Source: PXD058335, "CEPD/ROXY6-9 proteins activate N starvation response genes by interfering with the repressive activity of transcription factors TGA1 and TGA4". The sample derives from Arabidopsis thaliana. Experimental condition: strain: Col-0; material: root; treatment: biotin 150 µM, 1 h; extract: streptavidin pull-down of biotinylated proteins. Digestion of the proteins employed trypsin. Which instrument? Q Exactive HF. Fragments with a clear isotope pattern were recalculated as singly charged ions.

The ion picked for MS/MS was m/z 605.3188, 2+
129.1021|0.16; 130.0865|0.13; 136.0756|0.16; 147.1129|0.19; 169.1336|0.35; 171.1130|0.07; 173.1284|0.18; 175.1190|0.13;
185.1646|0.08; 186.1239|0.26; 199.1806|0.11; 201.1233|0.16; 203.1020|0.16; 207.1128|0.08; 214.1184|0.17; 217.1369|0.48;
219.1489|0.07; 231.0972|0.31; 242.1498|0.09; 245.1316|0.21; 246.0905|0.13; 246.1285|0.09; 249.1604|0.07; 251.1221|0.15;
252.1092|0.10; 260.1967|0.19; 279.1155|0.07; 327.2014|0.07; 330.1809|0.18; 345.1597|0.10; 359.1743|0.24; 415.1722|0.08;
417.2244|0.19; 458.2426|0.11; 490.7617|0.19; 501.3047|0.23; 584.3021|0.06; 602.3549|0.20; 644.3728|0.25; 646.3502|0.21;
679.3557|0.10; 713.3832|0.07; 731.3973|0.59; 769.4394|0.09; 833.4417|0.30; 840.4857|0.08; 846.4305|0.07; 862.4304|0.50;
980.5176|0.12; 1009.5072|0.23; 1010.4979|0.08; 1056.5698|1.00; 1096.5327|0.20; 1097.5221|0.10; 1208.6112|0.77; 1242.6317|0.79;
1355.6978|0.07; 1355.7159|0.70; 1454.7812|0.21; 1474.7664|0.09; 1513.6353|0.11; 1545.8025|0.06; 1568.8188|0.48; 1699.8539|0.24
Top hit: LSFMETPSGIK
Certainty: 90%
Not ruled out: none found
Elemental formula: C54H88N12O17S
Backbone bonds with an ion: 8 of 10
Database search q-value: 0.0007
Protein's organism: Arabidopsis thaliana
Peak labels:
y1	147.1129
y2	260.1967
y5	501.3047
y6	602.3549
y7	731.3973
y8	862.4304
y9	1009.5072
y10	1096.5327
b2	201.1233
y1-H2O	129.1021
y1-NH3	130.0865
y5-H2O²⁺	242.1498
y7-H2O	713.3832
b3-H2O	330.1809
a2	173.1284